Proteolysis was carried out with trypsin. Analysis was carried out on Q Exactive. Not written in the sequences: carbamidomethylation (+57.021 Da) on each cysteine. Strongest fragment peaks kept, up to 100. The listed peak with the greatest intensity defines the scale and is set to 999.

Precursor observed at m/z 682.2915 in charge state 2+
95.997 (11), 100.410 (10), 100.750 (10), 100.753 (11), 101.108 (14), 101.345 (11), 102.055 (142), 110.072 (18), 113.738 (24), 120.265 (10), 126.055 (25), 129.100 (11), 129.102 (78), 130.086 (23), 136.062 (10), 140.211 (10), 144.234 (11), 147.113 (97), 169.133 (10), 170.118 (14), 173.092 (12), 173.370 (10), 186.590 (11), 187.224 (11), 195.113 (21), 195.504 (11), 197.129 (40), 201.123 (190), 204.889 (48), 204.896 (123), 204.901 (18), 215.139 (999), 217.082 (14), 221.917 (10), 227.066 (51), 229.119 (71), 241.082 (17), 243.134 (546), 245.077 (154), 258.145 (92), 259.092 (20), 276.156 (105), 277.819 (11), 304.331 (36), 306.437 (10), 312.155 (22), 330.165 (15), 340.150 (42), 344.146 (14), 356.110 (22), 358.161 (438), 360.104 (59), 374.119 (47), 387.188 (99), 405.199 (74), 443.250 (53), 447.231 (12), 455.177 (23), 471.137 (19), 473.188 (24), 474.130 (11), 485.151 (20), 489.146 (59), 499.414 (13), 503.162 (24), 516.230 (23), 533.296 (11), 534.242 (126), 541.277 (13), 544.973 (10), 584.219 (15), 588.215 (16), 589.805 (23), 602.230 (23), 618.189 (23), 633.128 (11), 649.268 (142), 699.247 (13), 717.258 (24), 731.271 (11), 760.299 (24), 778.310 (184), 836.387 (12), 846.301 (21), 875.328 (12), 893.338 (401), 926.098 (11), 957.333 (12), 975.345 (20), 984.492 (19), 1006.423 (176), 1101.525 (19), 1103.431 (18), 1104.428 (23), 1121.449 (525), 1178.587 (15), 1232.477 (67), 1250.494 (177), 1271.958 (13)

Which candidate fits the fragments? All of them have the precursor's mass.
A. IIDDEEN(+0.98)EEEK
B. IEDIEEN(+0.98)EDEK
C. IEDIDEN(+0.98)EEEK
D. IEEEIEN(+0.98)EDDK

Choice C (IEDIDEN(+0.98)EEEK). The matched b and y ions number 7 for A, 8 for B, 12 for C and 4 for D.

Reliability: secure, 99%
Ion assignments:
| m/z | ion |
|---|---|
| 101.108 | imm. K |
| 102.055 | imm. E |
| 129.102 | y_1-H2O |
| 130.086 | y_1-NH3 |
| 147.113 | y_1 |
| 201.123 | internal-DI-CO |
| 215.139 | a_2 |
| 217.082 | internal-ED-CO |
| 227.066 | internal-ED-H2O |
| 229.119 | internal-DI |
| 241.082 | internal-EE-H2O |
| 243.134 | b_2 |
| 245.077 | internal-ED |
| 258.145 | y_2-H2O |
| 259.092 | internal-EE |
| 276.156 | y_2 |
| 330.165 | a_3 |
| 340.150 | b_3-H2O |
| 344.146 | internal-DID |
| 356.110 | internal-EN(+0.98)E-H2O |
| 358.161 | b_3 |
| 360.104 | internal-DEN(+0.98) |
| 374.119 | internal-EN(+0.98)E |
| 387.188 | y_3-H2O |
| 405.199 | y_3 |
| 473.188 | internal-EDID |
| 489.146 | internal-DEN(+0.98)E |
| 503.162 | internal-EN(+0.98)EE |
| 516.230 | y_4-H2O |
| 534.242 | y_4 |
| 649.268 | y_5 |
| 760.299 | y_6-H2O |
| 778.310 | y_6 |
| 875.328 | y_7-H2O |
| 893.338 | y_7 |
| 1006.423 | y_8 |
| 1103.431 | y_9-H2O |
| 1104.428 | y_9-NH3 |
| 1121.449 | y_9 |
| 1232.477 | y_10-H2O |
| 1250.494 | y_10 |